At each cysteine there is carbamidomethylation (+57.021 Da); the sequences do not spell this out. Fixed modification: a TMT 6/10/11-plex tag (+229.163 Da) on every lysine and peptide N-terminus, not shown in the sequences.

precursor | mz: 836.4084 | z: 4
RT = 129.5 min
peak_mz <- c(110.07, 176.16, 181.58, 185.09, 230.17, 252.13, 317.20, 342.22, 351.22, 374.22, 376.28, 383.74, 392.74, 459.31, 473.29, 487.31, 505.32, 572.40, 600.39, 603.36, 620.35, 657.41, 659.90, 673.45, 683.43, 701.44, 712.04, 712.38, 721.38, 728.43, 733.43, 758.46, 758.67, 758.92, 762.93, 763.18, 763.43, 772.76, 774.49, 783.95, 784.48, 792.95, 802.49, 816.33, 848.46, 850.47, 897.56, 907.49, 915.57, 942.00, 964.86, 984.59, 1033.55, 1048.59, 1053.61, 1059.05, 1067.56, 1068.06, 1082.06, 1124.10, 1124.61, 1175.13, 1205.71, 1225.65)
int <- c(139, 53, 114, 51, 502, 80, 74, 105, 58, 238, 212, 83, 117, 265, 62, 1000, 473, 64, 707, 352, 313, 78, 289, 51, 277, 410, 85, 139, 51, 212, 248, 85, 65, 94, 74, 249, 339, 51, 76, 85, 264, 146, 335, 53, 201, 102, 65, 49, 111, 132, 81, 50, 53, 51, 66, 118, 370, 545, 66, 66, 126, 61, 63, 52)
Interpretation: SGILTTLS(ph)S(ph)LS(ph)NDEHIKDIDEK (prob. 0.95)
Modified residues: phosphorylation on S8, phosphorylation on S9 and phosphorylation on S11
Theoretical neutral mass: 3341.6055 Da
Matched intensity: 67%
Bonds covered: 18 of 21
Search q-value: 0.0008
Protein: Uncharacterized protein (PF3D7_1451200, Q8IKW4)
Organism: Plasmodium falciparum
Observed mass: 3341.604 Da
Assignments: 110.07 imm H, 230.17 whole tag, 317.20 b(1), 374.22 b(2), 376.28 y(1), 459.31 a(3), 473.29 internal KD, 487.31 b(3), 505.32 y(2), 572.40 a(4), 600.39 b(4), 603.36 y(6)²⁺, 620.35 y(3), 659.90 y(7)²⁺, 673.45 a(5), 683.43 b(5)-H2O, 701.44 b(5), 728.43 y(8)²⁺, 733.43 y(4), 774.49 a(6), 783.95 y(9)-H2O²⁺, 784.48 b(6)-H2O, 792.95 y(9)²⁺, 802.49 b(6), 848.46 y(5), 850.47 y(10)²⁺, 897.56 b(7)-H2O, 907.49 y(11)²⁺, 915.57 b(7), 942.00 y(12)-H3PO4²⁺, 984.59 b(8)-H3PO4, 1205.71 y(6)

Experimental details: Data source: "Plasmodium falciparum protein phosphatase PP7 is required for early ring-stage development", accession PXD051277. Taxon: Plasmodium falciparum 3D7. Experimental condition: strain: 3D7 DiCre PP7-HA:loxP; material: schizonts (saponin-lysed parasite pellet); medium: RPMI 1640 with Albumax II in human erythrocytes; extract: SMOAC phosphopeptide enrichment, basic reversed-phase fractionation; tmt channels: vehicle (DMSO) vs rapamycin-induced PP7 disruption, 5 each; fraction: fraction 4. Enzyme used for proteolysis: trypsin. Which instrument and fragmentation? Orbitrap Eclipse and HCD.